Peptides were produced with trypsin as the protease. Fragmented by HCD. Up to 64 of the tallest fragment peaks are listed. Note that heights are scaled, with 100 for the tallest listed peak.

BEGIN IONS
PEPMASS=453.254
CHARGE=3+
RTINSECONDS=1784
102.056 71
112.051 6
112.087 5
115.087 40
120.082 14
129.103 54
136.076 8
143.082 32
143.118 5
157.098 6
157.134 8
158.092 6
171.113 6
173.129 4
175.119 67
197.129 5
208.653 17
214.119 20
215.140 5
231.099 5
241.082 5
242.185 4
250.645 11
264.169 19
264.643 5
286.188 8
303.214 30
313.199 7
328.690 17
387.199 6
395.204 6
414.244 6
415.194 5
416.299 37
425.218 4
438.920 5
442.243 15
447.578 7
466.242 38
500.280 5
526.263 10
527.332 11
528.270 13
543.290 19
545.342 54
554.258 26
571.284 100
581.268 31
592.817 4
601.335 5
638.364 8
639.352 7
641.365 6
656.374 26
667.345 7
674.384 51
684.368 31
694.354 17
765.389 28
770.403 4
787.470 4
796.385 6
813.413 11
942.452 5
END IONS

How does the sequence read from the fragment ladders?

The precursor at m/z 453.254, charge 3+, has a neutral mass of 1356.740 Da.

y series, C-terminal end first, starting from the mass of water plus a proton (19.018):
y1 175.119: +156.101 = R
y2 303.214: +128.095 = K
y3 416.299: +113.085 = L/I
y4 545.342: +129.043 = E
y5 674.384: +129.042 = E
y6 787.470: +113.086 = L/I
From the last y ion to the intact peptide (MH+): 570.28 = a gap that this step does not resolve

b ions, from the N-terminus, starting at a proton (1.007):
b(n) 157.098: +156.091 = a gap that may be R, or G + V (this step gives no order)
b(n) 313.199: +156.101 = R
b(n) 442.243: +129.044 = E
b(n) 571.284: +129.041 = E
b(n) 684.368: +113.084 = L/I
b(n) 813.413: +129.045 = E
b(n) 942.452: +129.039 = E
End of the b ladder to MH+ - H2O: 397.28 = a gap that this step does not resolve

Together the steps give {156.091}REELEELKR, with each open stretch written as its mass. L is written for L/I.

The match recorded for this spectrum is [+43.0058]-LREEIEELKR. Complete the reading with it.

156.091: [+43.0058]-L, 156.090 by calculation
Total: 1356.736 Da calculated, 1356.740 Da from the precursor.

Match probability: 0.99
Peak annotations:
571.284 → b4
102.056 → immonium E
175.119 → y1
129.103 → a1
545.342 → y4
674.384 → y5
416.299 → y3
684.368 → b5
303.214 → y2
656.374 → y5-H2O
554.258 → b4-NH3
264.169 → y4-H2O^2
543.290 → a4
328.690 → y5-H2O^2
208.653 → y3^2
442.243 → b3
528.270 → b8^2
813.413 → b6
527.332 → y4-H2O
286.188 → y2-NH3
313.199 → b2
447.578 → parent-NH3^3
667.345 → b5-NH3
158.092 → y1-NH3
414.244 → a3
796.385 → b6-NH3
157.098 → b1
112.087 → immonium R-NH3
601.335 → y9^2
415.194 → int. REE
942.452 → b7
592.817 → y9-NH3^2
425.218 → b3-NH3
242.185 → int. LK
787.470 → y6